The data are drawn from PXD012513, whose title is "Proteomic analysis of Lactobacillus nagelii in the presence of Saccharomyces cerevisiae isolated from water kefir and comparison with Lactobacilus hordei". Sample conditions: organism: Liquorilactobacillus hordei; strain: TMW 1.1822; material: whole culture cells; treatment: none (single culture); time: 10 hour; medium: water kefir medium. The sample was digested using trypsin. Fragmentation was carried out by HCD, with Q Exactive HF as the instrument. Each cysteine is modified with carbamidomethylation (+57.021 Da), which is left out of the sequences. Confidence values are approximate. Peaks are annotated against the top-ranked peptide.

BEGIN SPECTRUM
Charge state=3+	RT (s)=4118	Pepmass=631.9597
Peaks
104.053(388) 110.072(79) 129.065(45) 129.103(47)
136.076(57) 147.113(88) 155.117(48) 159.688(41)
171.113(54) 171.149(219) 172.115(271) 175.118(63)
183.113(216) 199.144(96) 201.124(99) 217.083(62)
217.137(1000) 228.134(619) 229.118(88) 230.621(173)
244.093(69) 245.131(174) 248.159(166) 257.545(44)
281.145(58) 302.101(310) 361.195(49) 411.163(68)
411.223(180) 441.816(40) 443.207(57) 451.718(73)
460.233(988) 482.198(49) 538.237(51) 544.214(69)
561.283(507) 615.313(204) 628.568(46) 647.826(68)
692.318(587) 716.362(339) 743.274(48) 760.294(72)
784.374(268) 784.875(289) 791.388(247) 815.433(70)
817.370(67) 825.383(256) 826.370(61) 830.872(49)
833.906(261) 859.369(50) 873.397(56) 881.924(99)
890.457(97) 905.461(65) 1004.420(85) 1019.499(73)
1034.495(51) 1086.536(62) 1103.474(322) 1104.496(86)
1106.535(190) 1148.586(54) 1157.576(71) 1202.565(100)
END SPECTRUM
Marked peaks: y1 +R (175.118); y4 +PMG (460.233); y4(2+) (230.621); y5 +T (561.283); y5(2+) (281.145); y6 +M (692.318); y7 +V (791.388); y8 +V (890.457); y9 +E (1019.499); y10 +S (1106.535); y14(2+) (825.383); y15(2+) +L (881.924); b2 +ML (245.131); b8 (1004.420); b9 +V (1103.474); b10 +V (1202.565); y4-NH3 (443.207); y15-NH3(2+) (873.397); a2 (217.137); internal VV-CO (171.149); internal VV (199.144); internal EV-CO (201.124); internal SE (217.083); internal EV (229.118); internal NE (244.093); internal NEYH (544.214); Imm-M (104.053); Imm-H (110.072); Imm-Y (136.076)
Sequences that fit: {"MLNEYHSEVVMTPMGR": "99%"}
PTMs: none | Chemical formula: C80H128N22O25S3 | Explained intensity: 57% | Protein match: Peptide chain release factor 3 (prfC, A0A3S6QVM1) | Residues: 454-469 | Neutral mass: 1892.857 Da | Residues whose order the peaks leave open: N3-H6, P13-G15
Probably co-isolated: GAVVGTDHAAEAVTGFYTK [z=3] - b2 (129.065); y1 (147.113); b3 (228.134); y2 (248.159); y3 (411.223); y5 (615.313); y6 (716.362); y7 (815.433); y11 (1157.576)